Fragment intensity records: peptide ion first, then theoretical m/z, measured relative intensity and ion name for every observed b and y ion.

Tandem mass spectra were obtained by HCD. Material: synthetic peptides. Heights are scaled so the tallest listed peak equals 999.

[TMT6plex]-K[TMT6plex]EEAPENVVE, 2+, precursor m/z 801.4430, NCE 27
{148.060, 20} <y1>,
{247.129, 70} <y2>,
{507.305, 30} <b5²⁺>,
{571.827, 160} <b6²⁺>,
{587.428, 20} <b1>,
{628.848, 759} <b7²⁺>,
{678.382, 999} <b8²⁺>,
{686.336, 40} <y6>,
{716.471, 20} <b2>,
{727.916, 539} <b9²⁺>,
{757.373, 20} <y7>,
{845.513, 50} <b3>,
{916.550, 100} <b4>,
{1142.646, 20} <b6>,
{1256.689, 30} <b7>,
{1355.757, 20} <b8>

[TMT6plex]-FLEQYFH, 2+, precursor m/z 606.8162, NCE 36
{156.077, 999} <y1>,
{303.145, 190} <y2>,
{377.239, 140} <b1>,
{466.208, 30} <y3>,
{490.323, 160} <b2>,
{619.365, 330} <b3>,
{747.424, 619} <b4>,
{910.487, 310} <b5>,
{1057.556, 80} <b6>

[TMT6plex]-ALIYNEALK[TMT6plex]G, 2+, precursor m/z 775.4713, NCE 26
{301.207, 250} <b1>,
{414.291, 390} <b2>,
{433.297, 210} <y2>,
{527.375, 549} <b3>,
{546.381, 140} <y3>,
{617.418, 290} <y4>,
{690.439, 240} <b4>,
{737.955, 999} <b9²⁺>,
{746.461, 100} <y5>,
{804.482, 100} <b5>,
{860.504, 340} <y6>,
{933.524, 290} <b6>,
{1004.561, 200} <b7>,
{1023.567, 789} <y7>,
{1117.646, 210} <b8>,
{1136.651, 390} <y8>,
{1249.735, 370} <y9>

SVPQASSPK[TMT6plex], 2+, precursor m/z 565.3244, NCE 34
{187.108, 20} <b2>,
{376.276, 70} <y1>,
{423.748, 50} <y6²⁺>,
{472.274, 999} <y7²⁺>,
{473.328, 370} <y2>,
{560.361, 140} <y3>,
{647.393, 250} <y4>,
{718.430, 400} <y5>,
{846.488, 30} <y6>,
{943.541, 40} <y7>

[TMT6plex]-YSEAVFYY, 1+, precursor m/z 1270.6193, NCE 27
{393.234, 90} <b1>,
{480.266, 60} <b2>,
{609.308, 230} <b3>,
{680.345, 509} <b4>,
{779.414, 999} <b5>,
{926.482, 819} <b6>,
{1089.545, 490} <b7>

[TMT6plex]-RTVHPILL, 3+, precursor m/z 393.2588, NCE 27
{132.102, 200} <y1>,
{245.186, 220} <y2>,
{362.227, 839} <b4²⁺>,
{396.753, 20} <y7²⁺>,
{410.753, 519} <b5²⁺>,
{467.295, 999} <b6²⁺>,
{523.837, 230} <b7²⁺>,
{586.387, 10} <b3>,
{723.446, 50} <b4>

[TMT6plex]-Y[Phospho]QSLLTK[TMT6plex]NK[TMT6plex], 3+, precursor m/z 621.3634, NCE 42
{376.276, 999} <y1>,
{424.292, 210} <y3²⁺>,
{473.200, 779} <b1>,
{474.816, 440} <y4²⁺>,
{490.319, 899} <y2>,
{531.358, 450} <y5²⁺>,
{587.900, 250} <y6²⁺>,
{601.258, 430} <b2>,
{631.416, 430} <y7²⁺>,
{688.290, 350} <b3>,
{695.445, 300} <y8²⁺>,
{743.907, 180} <b8²⁺>,
{801.375, 460} <b4>,
{847.577, 150} <y3>,
{914.459, 330} <b5>,
{948.624, 230} <y4>,
{1015.506, 40} <b6>,
{1061.708, 110} <y5>,
{1174.792, 50} <y6>,
{1261.824, 40} <y7>